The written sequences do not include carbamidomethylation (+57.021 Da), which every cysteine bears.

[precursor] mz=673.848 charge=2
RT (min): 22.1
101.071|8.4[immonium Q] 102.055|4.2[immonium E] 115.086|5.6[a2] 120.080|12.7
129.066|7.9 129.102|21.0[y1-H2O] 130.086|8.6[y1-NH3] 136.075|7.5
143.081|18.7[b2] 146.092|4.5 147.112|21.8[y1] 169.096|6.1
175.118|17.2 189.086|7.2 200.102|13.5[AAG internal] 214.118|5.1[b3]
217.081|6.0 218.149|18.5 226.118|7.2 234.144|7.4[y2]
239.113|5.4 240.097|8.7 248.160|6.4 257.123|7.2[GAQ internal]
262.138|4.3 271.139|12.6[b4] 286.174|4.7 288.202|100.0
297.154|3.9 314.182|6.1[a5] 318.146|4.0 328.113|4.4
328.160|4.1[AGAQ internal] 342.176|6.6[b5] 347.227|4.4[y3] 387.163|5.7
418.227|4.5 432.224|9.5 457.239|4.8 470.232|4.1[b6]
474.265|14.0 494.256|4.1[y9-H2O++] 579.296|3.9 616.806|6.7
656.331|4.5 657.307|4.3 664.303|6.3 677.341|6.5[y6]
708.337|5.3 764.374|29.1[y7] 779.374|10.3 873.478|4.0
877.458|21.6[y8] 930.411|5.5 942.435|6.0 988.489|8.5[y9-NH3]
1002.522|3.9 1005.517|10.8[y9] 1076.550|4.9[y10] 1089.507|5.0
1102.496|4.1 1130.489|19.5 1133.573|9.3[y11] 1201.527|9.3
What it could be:
1) AAAGAQLSSNELSK, probability 0.99
Chemical formula: C55H95N17O22 | Residues whose order the peaks leave open: S9-E11

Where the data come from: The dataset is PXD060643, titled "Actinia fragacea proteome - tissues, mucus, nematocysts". In terms of species, the sample is from Actinia fragacea. Conditions of this sample: extract: SDT buffer protein extract, trypsin digest. Protein digestion was performed with trypsin. Instrument = Q Exactive HF.